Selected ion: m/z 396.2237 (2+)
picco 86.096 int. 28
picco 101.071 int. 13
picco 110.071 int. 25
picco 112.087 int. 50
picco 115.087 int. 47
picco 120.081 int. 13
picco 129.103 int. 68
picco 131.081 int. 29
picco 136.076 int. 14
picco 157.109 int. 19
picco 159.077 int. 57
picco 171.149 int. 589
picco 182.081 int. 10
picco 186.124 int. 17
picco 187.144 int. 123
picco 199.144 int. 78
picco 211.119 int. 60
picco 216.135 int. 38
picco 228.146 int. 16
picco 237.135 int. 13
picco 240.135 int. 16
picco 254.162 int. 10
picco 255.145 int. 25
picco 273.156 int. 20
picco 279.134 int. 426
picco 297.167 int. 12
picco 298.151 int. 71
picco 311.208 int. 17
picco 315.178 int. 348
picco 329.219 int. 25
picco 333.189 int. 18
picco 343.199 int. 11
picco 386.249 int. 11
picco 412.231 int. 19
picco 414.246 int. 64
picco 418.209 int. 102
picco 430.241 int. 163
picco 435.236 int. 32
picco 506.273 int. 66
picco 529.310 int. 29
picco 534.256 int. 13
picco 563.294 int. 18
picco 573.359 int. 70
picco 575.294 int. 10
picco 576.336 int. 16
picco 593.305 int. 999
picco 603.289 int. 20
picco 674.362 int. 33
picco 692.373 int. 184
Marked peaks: 182.081 [y1], 279.134 [y2], 435.236 [y3], 506.273 [y4], 593.305 [y5], 692.373 [y6], 199.144 [b2], 418.209 [y3-NH3], 575.294 [y5-H2O], 674.362 [y6-H2O], 171.149 [a2], 131.081 [int SA-CO], 159.077 [int SA], 228.146 [int AR], 254.162 [int RP], 297.167 [int SAR-H2O], 315.178 [int SAR], 412.231 [int SARP], 414.246 [int VSAR], 112.087 [imm. R-NH3], 136.076 [imm. Y]
Rank 1: VVSARPY
Match confidence: 99%
Formula: C36H58N10O10
Monoisotopic mass: 790.4337 Da
Precursor error: -1.1 ppm
Bonds covered: 6 of 6
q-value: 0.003
Source protein: Small ribosomal subunit protein uS2 (rps-0, P46769)
Residues: 76-82
Protein's organism: Caenorhabditis elegans
Specificity: one end was not made by the enzyme
Order taken from the database: none

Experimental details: Species of origin: Caenorhabditis elegans. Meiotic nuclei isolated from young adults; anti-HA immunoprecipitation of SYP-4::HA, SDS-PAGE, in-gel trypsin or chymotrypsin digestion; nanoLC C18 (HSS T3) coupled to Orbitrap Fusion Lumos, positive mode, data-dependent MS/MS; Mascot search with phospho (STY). Sample conditions: strain: syp-4::ha(ie29); gfp::cosa-1(meIs8); genotype: HA-tagged SYP-4, GFP-tagged COSA-1; material: meiotic nuclei from germline; time: young adult (48 hours after L1); medium: peptone-enriched nematode growth medium with E. coli OP50; treatment: bait: anti-HA antibody (SYP-4::HA); extract: anti-HA immunoprecipitation, in-gel digestion. The sample was digested using chymotrypsin.